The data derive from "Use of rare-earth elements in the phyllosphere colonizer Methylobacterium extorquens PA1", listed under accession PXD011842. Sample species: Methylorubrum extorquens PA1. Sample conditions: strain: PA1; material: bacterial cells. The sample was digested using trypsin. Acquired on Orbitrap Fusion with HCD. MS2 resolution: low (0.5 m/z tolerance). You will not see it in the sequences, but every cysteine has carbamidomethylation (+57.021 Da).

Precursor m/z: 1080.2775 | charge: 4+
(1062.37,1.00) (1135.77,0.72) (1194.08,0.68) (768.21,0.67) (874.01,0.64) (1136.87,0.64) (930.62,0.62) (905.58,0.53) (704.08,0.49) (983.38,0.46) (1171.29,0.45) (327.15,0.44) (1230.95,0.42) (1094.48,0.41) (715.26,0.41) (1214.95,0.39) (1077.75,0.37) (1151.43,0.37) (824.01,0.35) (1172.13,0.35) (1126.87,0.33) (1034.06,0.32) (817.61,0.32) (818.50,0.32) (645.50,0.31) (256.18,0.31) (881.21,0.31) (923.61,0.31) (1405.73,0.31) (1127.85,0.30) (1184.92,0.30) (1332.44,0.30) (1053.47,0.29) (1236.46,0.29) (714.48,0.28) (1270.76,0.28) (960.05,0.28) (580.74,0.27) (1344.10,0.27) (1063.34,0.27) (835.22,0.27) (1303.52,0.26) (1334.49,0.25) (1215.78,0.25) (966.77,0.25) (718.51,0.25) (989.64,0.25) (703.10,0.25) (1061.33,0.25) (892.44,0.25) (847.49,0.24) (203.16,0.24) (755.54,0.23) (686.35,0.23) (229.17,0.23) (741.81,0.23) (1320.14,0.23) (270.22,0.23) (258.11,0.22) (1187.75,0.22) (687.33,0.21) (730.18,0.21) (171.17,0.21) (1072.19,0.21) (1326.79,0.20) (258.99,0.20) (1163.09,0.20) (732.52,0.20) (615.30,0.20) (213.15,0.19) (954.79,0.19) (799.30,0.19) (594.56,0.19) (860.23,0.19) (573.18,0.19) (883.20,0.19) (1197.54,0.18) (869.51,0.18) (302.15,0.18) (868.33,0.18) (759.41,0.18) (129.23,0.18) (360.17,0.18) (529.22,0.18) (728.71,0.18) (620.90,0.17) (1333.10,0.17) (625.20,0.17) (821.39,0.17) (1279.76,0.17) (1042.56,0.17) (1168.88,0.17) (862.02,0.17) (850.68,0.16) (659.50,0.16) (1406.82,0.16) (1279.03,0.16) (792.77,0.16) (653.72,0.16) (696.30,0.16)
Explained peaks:
m/z 360.17: y3+ +QGR
m/z 732.52: y6+ +KML
m/z 847.49: y7+ +D
m/z 1062.37: y20++
m/z 1135.77: y21++ +F
m/z 1171.29: y22++ +A
m/z 1214.95: y23++ +S
m/z 1279.03: y24++ +Q
m/z 615.30: b5+
m/z 714.48: b6+ +V
m/z 1187.75: b10+
m/z 594.56: b10++
m/z 1405.73: b12+ +FA
m/z 768.21: b13++ +E
m/z 817.61: b14++ +V
m/z 213.15: b2-H2O+
m/z 696.30: b6-H2O+
m/z 203.16: a2+
m/z 989.64: b17++ or y28-H2O+++
m/z 1406.82: b12+ 13C
Top candidate: MVLDRVPDNFFAEVEQSAFGTGVLVDGIDFSDDKMLQGR, 0.99
Calculated mass: 4317.0722 Da
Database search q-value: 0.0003
From protein: Catalase (katA, A0A1S1NVM4)
Residues: 302-340
Measured neutral mass: 4317.081 Da